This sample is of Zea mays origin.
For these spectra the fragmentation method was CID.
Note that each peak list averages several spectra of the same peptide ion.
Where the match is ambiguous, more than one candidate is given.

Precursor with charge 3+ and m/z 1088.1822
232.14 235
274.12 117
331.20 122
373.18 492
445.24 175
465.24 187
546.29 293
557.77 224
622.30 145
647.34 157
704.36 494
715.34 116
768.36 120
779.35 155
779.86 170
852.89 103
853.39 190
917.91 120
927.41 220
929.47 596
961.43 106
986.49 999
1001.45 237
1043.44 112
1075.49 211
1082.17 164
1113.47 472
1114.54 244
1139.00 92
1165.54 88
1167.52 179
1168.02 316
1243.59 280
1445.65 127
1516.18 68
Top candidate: C[Carbamidomethyl]LVPEDNVDAPSFLFESVEQGPQGTTNVGR, very high
PTMs: carbamidomethylation on C1; Theoretical neutral mass: 3261.5248 Da; Intensity explained: 77%; Order not fixed by the main ion series: C1-L2, P4-V8, D9-A10, P11-L14, S17-V18, P22-Q23, G29-R30
Annotated peaks: 232.14 = y2 | 274.12 = b2 | 331.20 = y3 | 373.18 = b3 | 445.24 = y4 | 465.24 = y9^2+ | 546.29 = y5 | 557.77 = y11^2+ | 622.30 = y12^2+ | 647.34 = y6 | 704.36 = y7 | 715.34 = y14^2+ | 779.86 = y15^2+ | 853.39 = y16^2+ | 927.41 = b8 | 929.47 = y9 | 986.49 = y10 | 1082.17 = precursor-H2O^3+ | 1113.47 = b10 | 1114.54 = y11 | 1243.59 = y12 | 1445.65 = y27^2+